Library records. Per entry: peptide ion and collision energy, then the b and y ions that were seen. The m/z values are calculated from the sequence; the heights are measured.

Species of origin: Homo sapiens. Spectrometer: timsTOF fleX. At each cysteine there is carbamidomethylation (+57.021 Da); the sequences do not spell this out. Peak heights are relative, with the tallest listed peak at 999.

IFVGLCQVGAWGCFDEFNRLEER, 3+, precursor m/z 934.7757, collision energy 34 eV
879.389 : 999 <y13^2+>
943.418 : 976 <y15^2+>
360.228 : 827 <b3>
1222.050 : 735 <y20^2+>
1056.981 : 712 <y17^2+>
530.334 : 700 <b5>
992.952 : 655 <y16^2+>
914.907 : 597 <y14^2+>
604.289 : 586 <y9^2+>
1271.584 : 494 <y21^2+>
786.349 : 482 <y12^2+>
1136.997 : 471 <y18^2+>
261.160 : 390 <b2>
1193.539 : 344 <y19^2+>
417.250 : 333 <b4>
917.491 : 241 <b8>
816.432 : 218 <y6>
974.513 : 218 <b9>
818.423 : 115 <b7>

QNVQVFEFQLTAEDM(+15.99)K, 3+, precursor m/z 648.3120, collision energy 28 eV
710.303 : 999 <y6>
569.304 : 520 <b5>
823.387 : 495 <y7>
951.445 : 449 <y8>
538.218 : 356 <y4>
609.255 : 305 <y5>
549.760 : 254 <y9^2+>
992.484 : 250 <b8>
737.350 : 229 <y12^2+>
1227.556 : 220 <y10>
716.373 : 212 <b6>
1120.542 : 190 <b9>
845.415 : 152 <b7>
342.177 : 110 <b3>
470.236 : 102 <b4>
1098.514 : 85 <y9>
1233.626 : 38 <b10>

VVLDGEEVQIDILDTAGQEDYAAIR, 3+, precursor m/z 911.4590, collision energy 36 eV
511.749 : 999 <y9^2+>
483.238 : 774 <y8^2+>
288.203 : 481 <y2>
825.902 : 481 <y15^2+>
1093.527 : 468 <y10>
359.240 : 456 <y3>
655.305 : 456 <y12^2+>
742.362 : 456 <b7>
430.277 : 431 <y4>
708.367 : 412 <y6>
841.430 : 412 <b8>
547.267 : 393 <y10^2+>
597.791 : 387 <y11^2+>
484.277 : 350 <b5>
593.341 : 337 <y5>
613.319 : 337 <b6>
882.444 : 325 <y16^2+>
969.489 : 306 <b9>
1022.490 : 306 <y9>
1422.686 : 306 <y13>
1194.575 : 293 <y11>
1197.600 : 256 <b11>
1082.573 : 212 <b10>
1310.684 : 212 <b12>
965.469 : 200 <y8>
1267.616 : 200 <y23^2+>
768.389 : 181 <y14^2+>
1650.797 : 175 <y15>
1423.768 : 119 <b13>
946.473 : 69 <y17^2+>
837.410 : 56 <y7>
1309.602 : 56 <y12>

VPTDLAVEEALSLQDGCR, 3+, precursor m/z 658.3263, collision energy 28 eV
635.257 : 999 <y5>
392.171 : 968 <y3>
413.203 : 968 <b4>
835.373 : 338 <y7>
748.341 : 323 <y6>

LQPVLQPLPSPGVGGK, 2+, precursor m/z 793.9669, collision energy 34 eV
908.520 : 999 <y10>
679.414 : 830 <b6>
698.383 : 753 <y8>
551.355 : 694 <b5>
889.551 : 610 <b8>
438.271 : 551 <b4>
339.203 : 474 <b3>
1149.663 : 474 <y12>
811.467 : 435 <y9>
1345.784 : 396 <y14>
242.150 : 370 <b2>
776.466 : 221 <b7>
601.330 : 195 <y7>
514.298 : 169 <y6>
1036.579 : 143 <y11>
1227.710 : 71 <b12>

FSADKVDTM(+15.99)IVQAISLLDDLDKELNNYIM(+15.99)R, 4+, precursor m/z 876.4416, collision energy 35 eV
712.345 : 999 <y5>
711.850 : 737 <b13^2+>
768.392 : 718 <b14^2+>
827.891 : 592 <y13^2+>
612.302 : 572 <b11^2+>
506.226 : 553 <b9^2+>
1140.581 : 553 <y19^2+>
1041.033 : 543 <y17^2+>
763.362 : 504 <b7>
598.808 : 495 <y9^2+>
1011.445 : 475 <b9>
676.332 : 398 <b12^2+>
1424.720 : 378 <y11>
1124.529 : 320 <b10>
940.975 : 233 <y15^2+>
562.768 : 204 <b10^2+>

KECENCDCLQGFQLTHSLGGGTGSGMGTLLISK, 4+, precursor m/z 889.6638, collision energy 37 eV
669.250 : 999 <b10^2+>
468.663 : 969 <b7^2+>
731.466 : 745 <y7>
771.294 : 731 <b12^2+>
1096.349 : 663 <b8>
411.149 : 641 <b6^2+>
503.784 : 619 <y10^2+>
697.760 : 567 <b11^2+>
835.324 : 567 <b13^2+>
1247.033 : 567 <b22^2+>
1110.977 : 544 <b18^2+>
661.261 : 537 <b5>
1054.435 : 537 <b17^2+>
532.294 : 529 <y11^2+>
1492.125 : 529 <b28^2+>
862.507 : 507 <y8>
944.004 : 507 <y20^2+>
1081.567 : 507 <y22^2+>
605.220 : 500 <b9^2+>
891.866 : 500 <b14^2+>
418.175 : 477 <b3>
919.528 : 477 <y9>
674.445 : 470 <y6>
548.678 : 455 <b8^2+>
1110.078 : 440 <y23^2+>
611.329 : 432 <y13^2+>
942.390 : 425 <b15^2+>
1221.651 : 425 <y13>
1008.033 : 403 <y21^2+>
573.397 : 395 <y5>
1167.999 : 395 <b20^2+>
668.350 : 388 <y15^2+>
1063.582 : 388 <y11>
821.292 : 380 <b6>
1413.091 : 380 <b26^2+>
1164.629 : 365 <y12>
460.313 : 350 <y4>
1174.107 : 336 <y24^2+>
547.218 : 328 <b4>
582.818 : 328 <y12^2+>
1196.509 : 320 <b21^2+>
431.757 : 298 <y8^2+>
639.840 : 298 <y14^2+>
1394.513 : 291 <b11>
1275.544 : 276 <b23^2+>
1347.571 : 276 <b25^2+>
1006.560 : 253 <y10>
1209.433 : 224 <b9>
936.319 : 201 <b7>
1337.492 : 171 <b10>
1448.778 : 171 <y16>
347.229 : 149 <y3>
1010.919 : 149 <b16^2+>
1278.672 : 149 <y14>
1139.488 : 97 <b19^2+>
1335.694 : 75 <y15>

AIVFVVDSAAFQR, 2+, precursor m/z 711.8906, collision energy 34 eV
893.448 : 999 <y8>
992.516 : 835 <y9>
794.379 : 464 <y7>
831.461 : 409 <b8>
679.352 : 355 <y6>
1139.584 : 341 <y10>
530.334 : 317 <b5>
284.197 : 269 <b3>
629.402 : 188 <b6>
431.265 : 167 <b4>
521.283 : 160 <y4>
592.320 : 133 <y5>
1238.653 : 75 <y11>
450.246 : 41 <y3>
744.429 : 37 <b7>
902.498 : 34 <b9>

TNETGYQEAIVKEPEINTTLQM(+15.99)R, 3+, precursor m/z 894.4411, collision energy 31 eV
738.380 : 999 <y12^2+>
322.154 : 987 <y2>
944.496 : 915 <y16^2+>
1008.525 : 831 <y17^2+>
787.914 : 734 <y13^2+>
879.435 : 445 <y7>
1233.613 : 421 <y21^2+>
345.140 : 361 <b3>
1107.495 : 144 <b10>

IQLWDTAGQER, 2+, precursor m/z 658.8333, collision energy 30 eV
962.433 : 999 <y8>
776.353 : 477 <y7>
1075.517 : 383 <y9>
661.326 : 297 <y6>
541.313 : 209 <b4>
560.279 : 196 <y5>
489.242 : 175 <y4>
304.162 : 153 <y2>
355.234 : 124 <b3>
656.340 : 112 <b5>
432.220 : 81 <y3>
828.425 : 77 <b7>
757.388 : 70 <b6>
885.446 : 64 <b8>
1013.505 : 54 <b9>
1203.575 : 53 <y10>
242.150 : 33 <b2>
1142.548 : 9 <b10>

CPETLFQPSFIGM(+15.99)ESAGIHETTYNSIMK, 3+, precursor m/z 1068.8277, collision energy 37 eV
876.392 : 999 <b7>
1302.609 : 691 <y23^2+>
387.133 : 676 <b3>
1229.075 : 558 <y22^2+>
748.333 : 426 <b6>
488.181 : 323 <b4>
601.265 : 309 <b5>

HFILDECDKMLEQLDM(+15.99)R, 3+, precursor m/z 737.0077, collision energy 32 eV
701.828 : 999 <b11^2+>
1036.479 : 999 <y16^2+>
962.944 : 931 <y15^2+>
906.402 : 917 <y14^2+>
915.403 : 890 <b7>
285.135 : 821 <b2>
755.372 : 807 <b6>
398.219 : 794 <b3>
590.297 : 780 <y9^2+>
849.860 : 739 <y13^2+>
920.451 : 712 <y7>
807.367 : 684 <y6>
511.303 : 657 <b4>
626.330 : 588 <b5>
678.324 : 561 <y5>
645.286 : 506 <b10^2+>
1051.491 : 301 <y8>
1030.430 : 137 <b8>

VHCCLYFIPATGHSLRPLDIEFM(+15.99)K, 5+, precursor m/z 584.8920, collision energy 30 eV
441.217 : 999 <y3>
830.430 : 975 <y14^2+>
914.475 : 915 <y16^2+>
833.343 : 842 <b6>
865.948 : 842 <y15^2+>
751.395 : 819 <y12^2+>
397.165 : 746 <b3>
683.343 : 686 <y5>
822.377 : 674 <b14^2+>
557.196 : 626 <b4>
670.280 : 481 <b5>
682.866 : 481 <y11^2+>
980.412 : 373 <b7>
1164.608 : 277 <y9>